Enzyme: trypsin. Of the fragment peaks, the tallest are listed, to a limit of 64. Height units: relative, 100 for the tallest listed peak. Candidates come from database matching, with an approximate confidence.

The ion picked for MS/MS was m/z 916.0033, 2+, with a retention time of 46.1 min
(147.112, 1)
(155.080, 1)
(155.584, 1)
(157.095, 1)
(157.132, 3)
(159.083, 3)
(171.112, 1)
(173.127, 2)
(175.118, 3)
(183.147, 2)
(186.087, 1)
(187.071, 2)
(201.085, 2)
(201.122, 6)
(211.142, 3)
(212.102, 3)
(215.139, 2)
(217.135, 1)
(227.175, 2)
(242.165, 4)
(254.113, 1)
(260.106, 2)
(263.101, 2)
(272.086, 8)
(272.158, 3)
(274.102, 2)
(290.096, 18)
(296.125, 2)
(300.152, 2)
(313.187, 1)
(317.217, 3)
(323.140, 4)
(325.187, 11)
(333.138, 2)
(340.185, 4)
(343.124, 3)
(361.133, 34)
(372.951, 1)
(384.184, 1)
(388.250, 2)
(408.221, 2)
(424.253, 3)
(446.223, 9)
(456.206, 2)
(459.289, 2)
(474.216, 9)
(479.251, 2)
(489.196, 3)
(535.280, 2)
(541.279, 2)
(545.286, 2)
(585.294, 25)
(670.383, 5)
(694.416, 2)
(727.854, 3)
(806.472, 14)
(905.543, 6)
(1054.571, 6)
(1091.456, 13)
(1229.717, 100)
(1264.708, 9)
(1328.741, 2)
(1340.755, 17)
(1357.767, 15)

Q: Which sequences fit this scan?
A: SSDAIQPNLVSFIAAGLK
Estimated confidence: near certain, 99%

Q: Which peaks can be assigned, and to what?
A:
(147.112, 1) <y1>
(155.080, 1) <unknown>
(155.584, 1) <unknown>
(157.095, 1) <unknown>
(157.132, 3) <unknown>
(159.083, 3) <unknown>
(171.112, 1) <int GL>
(173.127, 2) <unknown>
(175.118, 3) <unknown>
(183.147, 2) <unknown>
(186.087, 1) <unknown>
(187.071, 2) <int DA>
(201.085, 2) <unknown>
(201.122, 6) <unknown>
(211.142, 3) <unknown>
(212.102, 3) <int PN>
(215.139, 2) <unknown>
(217.135, 1) <unknown>
(227.175, 2) <unknown>
(242.165, 4) <unknown>
(254.113, 1) <unknown>
(260.106, 2) <unknown>
(263.101, 2) <unknown>
(272.086, 8) <b3-H2O>
(272.158, 3) <unknown>
(274.102, 2) <int SDA>
(290.096, 18) <b3>
(296.125, 2) <unknown>
(300.152, 2) <int DAI>
(313.187, 1) <int AIQ>
(317.217, 3) <y3>
(323.140, 4) <unknown>
(325.187, 11) <int PNL>
(333.138, 2) <a4>
(340.185, 4) <unknown>
(343.124, 3) <b4-H2O>
(361.133, 34) <b4>
(372.951, 1) <unknown>
(384.184, 1) <unknown>
(388.250, 2) <y4>
(408.221, 2) <unknown>
(424.253, 3) <int PNLV>
(446.223, 9) <a5>
(456.206, 2) <b5-H2O>
(459.289, 2) <y5>
(474.216, 9) <b5>
(479.251, 2) <unknown>
(489.196, 3) <unknown>
(535.280, 2) <unknown>
(541.279, 2) <unknown>
(545.286, 2) <unknown>
(585.294, 25) <unknown>
(670.383, 5) <y13-H2O++>
(694.416, 2) <unknown>
(727.854, 3) <unknown>
(806.472, 14) <y8>
(905.543, 6) <y9>
(1054.571, 6) <unknown>
(1091.456, 13) <unknown>
(1229.717, 100) <y12>
(1264.708, 9) <unknown>
(1328.741, 2) <unknown>
(1340.755, 17) <y13-NH3>
(1357.767, 15) <y13>

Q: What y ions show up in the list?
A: y1, y3, y4, y5, y8, y9, y12 and y13.

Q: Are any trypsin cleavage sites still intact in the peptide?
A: Zero.

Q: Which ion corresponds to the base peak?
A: For m/z 1229.717, the assignment is y12: the last 12 residues (PNLVSFIAAGLK), charge 1+.

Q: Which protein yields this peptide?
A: (thale cress) hypothetical protein (AT9943_LOCUS4624, A0A7G2E6E4), residues 404 to 421; number of other genes with the same peptide: 2.